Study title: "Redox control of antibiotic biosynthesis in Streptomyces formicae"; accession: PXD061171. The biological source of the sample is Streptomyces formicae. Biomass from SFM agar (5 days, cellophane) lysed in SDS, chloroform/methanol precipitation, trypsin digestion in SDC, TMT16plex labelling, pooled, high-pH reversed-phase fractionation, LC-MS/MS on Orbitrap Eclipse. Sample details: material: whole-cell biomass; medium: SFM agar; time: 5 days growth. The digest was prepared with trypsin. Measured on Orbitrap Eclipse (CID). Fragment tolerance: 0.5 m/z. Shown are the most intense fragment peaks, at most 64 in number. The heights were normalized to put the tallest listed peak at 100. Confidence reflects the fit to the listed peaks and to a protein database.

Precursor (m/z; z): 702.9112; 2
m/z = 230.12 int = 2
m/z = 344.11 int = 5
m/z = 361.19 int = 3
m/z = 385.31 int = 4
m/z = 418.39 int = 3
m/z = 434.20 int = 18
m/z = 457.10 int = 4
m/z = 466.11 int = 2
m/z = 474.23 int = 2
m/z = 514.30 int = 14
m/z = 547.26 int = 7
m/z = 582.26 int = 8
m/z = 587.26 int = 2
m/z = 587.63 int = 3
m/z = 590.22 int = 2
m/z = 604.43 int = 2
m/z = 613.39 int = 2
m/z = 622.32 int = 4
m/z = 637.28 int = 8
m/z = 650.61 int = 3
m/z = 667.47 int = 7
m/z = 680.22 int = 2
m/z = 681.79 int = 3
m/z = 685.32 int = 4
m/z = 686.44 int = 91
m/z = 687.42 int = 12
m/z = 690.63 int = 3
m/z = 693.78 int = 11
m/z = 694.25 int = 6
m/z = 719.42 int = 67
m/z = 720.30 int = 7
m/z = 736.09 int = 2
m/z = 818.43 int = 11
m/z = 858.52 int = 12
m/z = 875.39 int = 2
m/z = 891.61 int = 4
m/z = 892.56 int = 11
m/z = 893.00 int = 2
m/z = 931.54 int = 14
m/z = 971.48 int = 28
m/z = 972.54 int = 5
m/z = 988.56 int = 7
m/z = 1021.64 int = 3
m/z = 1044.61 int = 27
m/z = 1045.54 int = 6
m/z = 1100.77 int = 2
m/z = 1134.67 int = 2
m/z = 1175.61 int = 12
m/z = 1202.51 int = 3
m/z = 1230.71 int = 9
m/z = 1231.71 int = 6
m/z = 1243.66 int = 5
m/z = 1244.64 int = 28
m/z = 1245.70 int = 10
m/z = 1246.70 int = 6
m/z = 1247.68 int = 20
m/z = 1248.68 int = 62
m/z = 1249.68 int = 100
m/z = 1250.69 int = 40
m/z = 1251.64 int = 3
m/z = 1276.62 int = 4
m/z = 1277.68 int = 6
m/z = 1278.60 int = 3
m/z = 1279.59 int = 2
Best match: [+304.2071]-ELGDVLLWR
Confidence: confident
Modified residues: a TMTpro tag on the N-terminus; Formula: C59[13C]7H106N14[15N]2O17; Calculated monoisotopic mass: 1403.8097 Da; Precursor error: -1.3 ppm; Share of listed intensity explained: 44%; Bond coverage: 8 of 8; Precursor neutral mass: 1403.808 Da; Stretches of unproven order: none
Matched peaks:
m/z = 230.12 int = 2 label = ?
m/z = 344.11 int = 5 label = y2-NH3
m/z = 361.19 int = 3 label = y2
m/z = 385.31 int = 4 label = ?
m/z = 418.39 int = 3 label = ?
m/z = 434.20 int = 18 label = b1
m/z = 457.10 int = 4 label = ?
m/z = 466.11 int = 2 label = ?
m/z = 474.23 int = 2 label = y3
m/z = 514.30 int = 14 label = ?
m/z = 547.26 int = 7 label = b2
m/z = 582.26 int = 8 label = ?
m/z = 587.26 int = 2 label = ?
m/z = 587.63 int = 3 label = ?
m/z = 590.22 int = 2 label = ?
m/z = 604.43 int = 2 label = b3
m/z = 613.39 int = 2 label = ?
m/z = 622.32 int = 4 label = ?
m/z = 637.28 int = 8 label = ?
m/z = 650.61 int = 3 label = ?
m/z = 667.47 int = 7 label = ?
m/z = 680.22 int = 2 label = ?
m/z = 681.79 int = 3 label = ?
m/z = 685.32 int = 4 label = ?
m/z = 686.44 int = 91 label = y5
m/z = 687.42 int = 12 label = y5 isotope
m/z = 690.63 int = 3 label = ?
m/z = 693.78 int = 11 label = precursor-H2O++
m/z = 694.25 int = 6 label = ?
m/z = 719.42 int = 67 label = b4
m/z = 720.30 int = 7 label = b4 isotope
m/z = 736.09 int = 2 label = ?
m/z = 818.43 int = 11 label = b5
m/z = 858.52 int = 12 label = y7
m/z = 875.39 int = 2 label = ?
m/z = 891.61 int = 4 label = ?
m/z = 892.56 int = 11 label = ?
m/z = 893.00 int = 2 label = ?
m/z = 931.54 int = 14 label = b6
m/z = 971.48 int = 28 label = y8
m/z = 972.54 int = 5 label = y8 isotope
m/z = 988.56 int = 7 label = ?
m/z = 1021.64 int = 3 label = ?
m/z = 1044.61 int = 27 label = b7
m/z = 1045.54 int = 6 label = b7 isotope
m/z = 1100.77 int = 2 label = ?
m/z = 1134.67 int = 2 label = ?
m/z = 1175.61 int = 12 label = ?
m/z = 1202.51 int = 3 label = ?
m/z = 1230.71 int = 9 label = b8
m/z = 1231.71 int = 6 label = b8 isotope
m/z = 1243.66 int = 5 label = ?
m/z = 1244.64 int = 28 label = ?
m/z = 1245.70 int = 10 label = ?
m/z = 1246.70 int = 6 label = ?
m/z = 1247.68 int = 20 label = ?
m/z = 1248.68 int = 62 label = ?
m/z = 1249.68 int = 100 label = ?
m/z = 1250.69 int = 40 label = ?
m/z = 1251.64 int = 3 label = ?
m/z = 1276.62 int = 4 label = ?
m/z = 1277.68 int = 6 label = ?
m/z = 1278.60 int = 3 label = ?
m/z = 1279.59 int = 2 label = ?